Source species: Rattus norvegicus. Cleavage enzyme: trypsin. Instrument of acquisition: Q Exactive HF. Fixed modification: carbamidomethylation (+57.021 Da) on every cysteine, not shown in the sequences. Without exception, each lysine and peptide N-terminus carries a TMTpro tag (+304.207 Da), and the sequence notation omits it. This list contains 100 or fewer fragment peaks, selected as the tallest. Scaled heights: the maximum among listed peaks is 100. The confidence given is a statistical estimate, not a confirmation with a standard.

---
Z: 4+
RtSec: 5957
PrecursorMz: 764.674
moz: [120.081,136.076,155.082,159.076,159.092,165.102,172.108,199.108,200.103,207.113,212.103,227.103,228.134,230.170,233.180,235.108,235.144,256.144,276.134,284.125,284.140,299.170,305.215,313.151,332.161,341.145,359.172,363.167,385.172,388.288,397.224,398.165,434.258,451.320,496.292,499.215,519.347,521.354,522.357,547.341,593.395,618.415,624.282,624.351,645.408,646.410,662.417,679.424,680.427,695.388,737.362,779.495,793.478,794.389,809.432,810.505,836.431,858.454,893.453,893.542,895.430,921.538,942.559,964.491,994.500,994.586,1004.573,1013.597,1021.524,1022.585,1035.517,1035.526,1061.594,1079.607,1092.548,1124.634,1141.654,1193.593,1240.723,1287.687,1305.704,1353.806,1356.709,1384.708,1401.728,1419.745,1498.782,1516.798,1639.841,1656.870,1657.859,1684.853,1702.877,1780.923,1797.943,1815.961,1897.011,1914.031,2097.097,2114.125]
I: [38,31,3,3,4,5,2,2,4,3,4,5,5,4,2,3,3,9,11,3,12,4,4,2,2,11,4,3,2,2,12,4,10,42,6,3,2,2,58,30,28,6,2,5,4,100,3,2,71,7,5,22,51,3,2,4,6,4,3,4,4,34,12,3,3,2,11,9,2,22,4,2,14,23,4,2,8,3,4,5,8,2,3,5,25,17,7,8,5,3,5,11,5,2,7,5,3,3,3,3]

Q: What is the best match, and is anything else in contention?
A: ELVFQTGPENPWLVQAYVSAAK (very strong, 99%)

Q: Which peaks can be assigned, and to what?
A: y1 = 451.32, y2 = 522.36, y3 = 593.40, y4 = 680.43, y5 = 779.50, y6 = 942.56, y7 = 1013.60, y8 = 1141.65, y9 = 1240.72, y10 = 1353.81, b1 = 434.26, b2 = 547.34, b3 = 646.41, b4 = 793.48, b5 = 921.54, b6 = 1022.59, b7 = 1079.61, b9 = 1305.70, b10 = 1419.75, b11 = 1516.80, b12 = 1702.88, b13 = 1815.96, b16 = 2114.13, y4-H2O = 662.42, y8-NH3 = 1124.63, b6-H2O = 1004.57, b7-H2O = 1061.59, b9-H2O = 1287.69, b10-H2O = 1401.73, b11-H2O = 1498.78, b12-H2O = 1684.85, b13-H2O = 1797.94, b14-H2O = 1897.01, b16-NH3 = 2097.10, a2 = 519.35, a3 = 618.42, a5 = 893.54, a6 = 994.59, int GP = 155.08, int TG = 159.08, int QA-CO = 172.11, int PE-CO = 199.11, int QA = 200.10, int AY-CO = 207.11, int NP = 212.10, int PE = 227.10, int VQ = 228.13, int AY = 235.11, int PW-CO = 256.14, int FQ = 276.13, int GPE = 284.13, int PW = 284.14, int VQA = 299.17, int PEN = 341.15, int QAY = 363.17, int TGPE = 385.17, int PWL = 397.22, int GPEN = 398.17, int PWLV = 496.29, int PENPW = 624.28, int PWLVQ = 624.35, int PWLVQA = 695.39, int PENPWL = 737.36, immonium F = 120.08, immonium Y = 136.08, immonium W = 159.09, tag ion = 305.22

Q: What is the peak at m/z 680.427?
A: Assignment for m/z 680.427: y4, i.e. the last 4 residues (SAAK), charge 1+.

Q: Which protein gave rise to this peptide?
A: Endoplasmic reticulum metallopeptidase 1 (Ermp1, Q6UPR8), residues 280 to 301 (not unique: other genes encoding it, 1).

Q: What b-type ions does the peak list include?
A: b1, b2, b3, b4, b5, b6, b7, b9, b10, b11, b12, b13 and b16.

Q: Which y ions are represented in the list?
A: y1, y2, y3, y4, y5, y6, y7, y8, y9 and y10.